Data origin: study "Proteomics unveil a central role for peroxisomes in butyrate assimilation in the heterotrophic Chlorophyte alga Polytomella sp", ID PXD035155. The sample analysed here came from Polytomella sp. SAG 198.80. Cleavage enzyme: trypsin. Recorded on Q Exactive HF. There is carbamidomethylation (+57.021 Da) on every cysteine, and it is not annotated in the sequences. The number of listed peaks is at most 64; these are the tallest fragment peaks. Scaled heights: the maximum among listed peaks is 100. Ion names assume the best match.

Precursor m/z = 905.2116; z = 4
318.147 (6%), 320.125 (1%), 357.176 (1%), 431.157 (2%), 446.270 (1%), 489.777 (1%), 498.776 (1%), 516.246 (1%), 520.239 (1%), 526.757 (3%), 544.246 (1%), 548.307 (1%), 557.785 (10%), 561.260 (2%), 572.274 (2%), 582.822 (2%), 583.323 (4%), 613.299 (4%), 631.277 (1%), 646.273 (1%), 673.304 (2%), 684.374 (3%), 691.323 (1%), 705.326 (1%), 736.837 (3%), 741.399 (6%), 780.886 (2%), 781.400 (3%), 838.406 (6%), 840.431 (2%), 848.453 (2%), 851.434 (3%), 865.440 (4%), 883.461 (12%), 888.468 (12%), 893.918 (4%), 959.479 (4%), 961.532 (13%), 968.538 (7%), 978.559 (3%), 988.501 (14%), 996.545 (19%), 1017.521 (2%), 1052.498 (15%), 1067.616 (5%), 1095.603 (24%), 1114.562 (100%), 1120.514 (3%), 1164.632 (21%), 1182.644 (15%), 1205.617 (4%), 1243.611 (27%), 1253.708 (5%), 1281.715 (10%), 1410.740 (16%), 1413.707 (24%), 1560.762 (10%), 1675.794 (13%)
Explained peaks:
320.13 internal DFG
357.18 internal VEQ
446.27 y4
489.78 b10-H2O++
498.78 b10++
520.24 internal VEQY
548.31 b11++
557.79 y10++
572.27 b6
582.82 b12-H2O++
583.32 y5
613.30 y11-H2O++
684.37 y6
741.40 y7
780.89 y14++
838.41 y15++
851.43 b16++
865.44 b9-H2O
883.46 b9
888.47 y8
893.92 y16-NH3++
996.55 b10
1017.52 y9
1067.62 a11
1095.60 b11
1114.56 y10
1164.63 b12-H2O
1182.64 b12
1243.61 y11
1281.72 b13
1410.74 b14
1413.71 y13
1560.76 y14
1675.79 y15
Sequences that fit:
  GESAARPLTIVSVEQYLQDFGLEPEFGTHSAIR (0.99)
Molecular formula: C161H249N43O52 | Monoisotopic mass: 3616.8162 Da | Precursor mass error: +0.3 ppm | Intensity explained: 79% | Backbone bonds with an ion: 19 of 32 | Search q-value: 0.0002 | Observed mass: 3616.817 Da